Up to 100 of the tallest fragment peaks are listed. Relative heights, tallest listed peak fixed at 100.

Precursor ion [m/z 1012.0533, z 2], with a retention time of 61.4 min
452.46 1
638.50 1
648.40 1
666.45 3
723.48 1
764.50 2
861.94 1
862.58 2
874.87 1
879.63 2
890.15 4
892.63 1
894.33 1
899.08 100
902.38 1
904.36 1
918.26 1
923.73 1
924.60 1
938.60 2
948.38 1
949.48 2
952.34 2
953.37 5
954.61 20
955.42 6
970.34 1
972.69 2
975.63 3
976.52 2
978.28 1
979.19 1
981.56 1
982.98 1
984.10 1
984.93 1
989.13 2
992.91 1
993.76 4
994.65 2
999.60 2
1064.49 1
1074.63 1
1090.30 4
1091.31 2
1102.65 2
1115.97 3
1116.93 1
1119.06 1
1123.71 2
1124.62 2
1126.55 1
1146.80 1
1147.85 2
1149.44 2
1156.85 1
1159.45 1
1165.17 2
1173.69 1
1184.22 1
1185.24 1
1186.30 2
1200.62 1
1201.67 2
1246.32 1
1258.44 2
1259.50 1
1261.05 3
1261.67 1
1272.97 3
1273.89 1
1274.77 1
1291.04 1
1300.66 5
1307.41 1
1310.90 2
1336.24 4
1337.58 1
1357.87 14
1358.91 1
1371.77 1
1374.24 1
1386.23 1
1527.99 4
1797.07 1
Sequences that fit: {"LLPGDGIGPEVLESATDVLK": "90%"}
Molecular formula: C90H151N21O31 | Calculated monoisotopic mass: 2022.0885 Da | Share of listed intensity explained: 51% | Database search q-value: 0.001 | From protein: 3-isopropylmalate dehydrogenase (leuB, P05645) | Location: 7-26 | Taxon: Bacillus subtilis
Matched peaks: {"666.45": "b(7)", "862.58": "y(8)", "890.15": "y(18)-H2O^2+", "899.08": "y(18)^2+", "949.48": "b(10)", "975.63": "y(9)", "976.52": "y(9) 13C", "1272.97": "b(13)-H2O", "1273.89": "b(13)-H2O 13C", "1300.66": "y(12)", "1357.87": "y(13)", "1358.91": "y(13) 13C", "1527.99": "y(15)"}

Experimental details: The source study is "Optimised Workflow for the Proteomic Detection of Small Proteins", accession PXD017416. Material from Bacillus subtilis subsp. subtilis str. 168 was analysed. Proteins were proteolysed with trypsin. Fragmented by CID. Fragments were measured at unit resolution, so match them within 0.5 m/z.